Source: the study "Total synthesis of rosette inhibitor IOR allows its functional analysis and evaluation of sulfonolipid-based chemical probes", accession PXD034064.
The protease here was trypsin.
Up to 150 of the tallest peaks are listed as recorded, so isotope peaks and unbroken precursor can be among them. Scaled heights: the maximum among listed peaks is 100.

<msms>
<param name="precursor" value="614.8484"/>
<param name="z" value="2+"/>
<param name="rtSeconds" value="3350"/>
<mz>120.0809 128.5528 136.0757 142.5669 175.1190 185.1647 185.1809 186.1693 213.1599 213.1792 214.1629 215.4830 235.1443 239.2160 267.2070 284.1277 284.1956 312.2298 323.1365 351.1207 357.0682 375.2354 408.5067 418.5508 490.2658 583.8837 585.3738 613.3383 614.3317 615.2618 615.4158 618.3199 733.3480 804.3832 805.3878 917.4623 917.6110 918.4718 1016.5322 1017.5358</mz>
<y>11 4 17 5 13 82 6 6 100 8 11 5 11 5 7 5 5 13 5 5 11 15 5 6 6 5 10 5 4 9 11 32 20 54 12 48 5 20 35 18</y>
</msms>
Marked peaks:
y1: 175.12
a2: 185.16
a2 iso1: 186.17
b2: 213.16
b2 iso1: 214.16
int. VLA: 284.20
b3: 312.23
y3: 375.24
y4: 490.27
y5: 618.32
y6: 733.35
y7: 804.38
y7 iso1: 805.39
y8: 917.46
y8 iso1: 918.47
y9: 1016.53
y9 iso1: 1017.54
Sequence: VLVLADQDISR
Reliability: almost certain
PTMs: none
Elemental formula: C53H93N15O18
Calculated monoisotopic mass: 1227.6823 Da
Mass error: -0.0 ppm
Intensity explained: 75%
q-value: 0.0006
Taxon: Salpingoeca rosetta
Observed mass: 1227.682 Da
Residues whose order the peaks leave open: V1-L2, I9-S10